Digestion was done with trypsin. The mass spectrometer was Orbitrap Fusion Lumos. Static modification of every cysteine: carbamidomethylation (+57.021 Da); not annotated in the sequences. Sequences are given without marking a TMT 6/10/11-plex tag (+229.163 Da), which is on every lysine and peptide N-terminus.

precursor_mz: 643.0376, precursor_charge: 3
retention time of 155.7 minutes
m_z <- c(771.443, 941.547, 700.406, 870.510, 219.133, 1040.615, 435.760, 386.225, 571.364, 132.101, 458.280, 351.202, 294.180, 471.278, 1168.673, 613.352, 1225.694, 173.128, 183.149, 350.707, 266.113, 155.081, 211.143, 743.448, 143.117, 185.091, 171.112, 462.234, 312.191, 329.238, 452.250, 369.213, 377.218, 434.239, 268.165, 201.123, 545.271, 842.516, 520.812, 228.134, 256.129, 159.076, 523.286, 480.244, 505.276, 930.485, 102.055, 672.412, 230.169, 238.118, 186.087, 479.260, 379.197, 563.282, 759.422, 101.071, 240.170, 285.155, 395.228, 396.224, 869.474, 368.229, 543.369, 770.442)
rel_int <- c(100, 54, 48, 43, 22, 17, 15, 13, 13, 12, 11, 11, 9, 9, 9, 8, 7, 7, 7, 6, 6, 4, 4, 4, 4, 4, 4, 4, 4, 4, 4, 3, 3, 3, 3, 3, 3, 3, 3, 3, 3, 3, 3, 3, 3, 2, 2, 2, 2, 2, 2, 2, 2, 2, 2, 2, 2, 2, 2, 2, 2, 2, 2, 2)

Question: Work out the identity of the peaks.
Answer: 101.071 is imm. Q; 102.055 is imm. E; 132.101 is y1; 143.117 is int(AV-CO); 155.081 is int(GP); 159.076 is int(AS); 171.112 is int(AV); 183.149 is int(PL-CO); 186.087 is int(QG); 201.123 is y2-H2O; 211.143 is int(PL); 219.133 is y2; 228.134 is int(VQ); 230.169 is tag ion; 268.165 is int(GPL); 285.155 is int(VQG); 294.180 is int(PLT-H2O); 312.191 is int(PLT); 329.238 is b1; 369.213 is int(GPLT); 396.224 is int(QGPL); 458.280 is b2; 543.369 is a3; 571.364 is b3; 672.412 is a4; 700.406 is b4; 743.448 is a5; 759.422 is y8; 771.443 is b5; 842.516 is a6; 869.474 is y9-H2O; 870.510 is b6; 941.547 is b7; 1040.615 is b8; 1168.673 is b9; 1225.694 is b10

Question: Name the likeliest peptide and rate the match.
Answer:
#1 VEIEAVAVQGPLTTASL 0.99

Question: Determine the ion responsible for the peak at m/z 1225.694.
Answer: Identity of m/z 1225.694: b10 - the first 10 residues (VEIEAVAVQG), charge 1+.

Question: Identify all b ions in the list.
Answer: b1, b2, b3, b4, b5, b6, b7, b8, b9 and b10.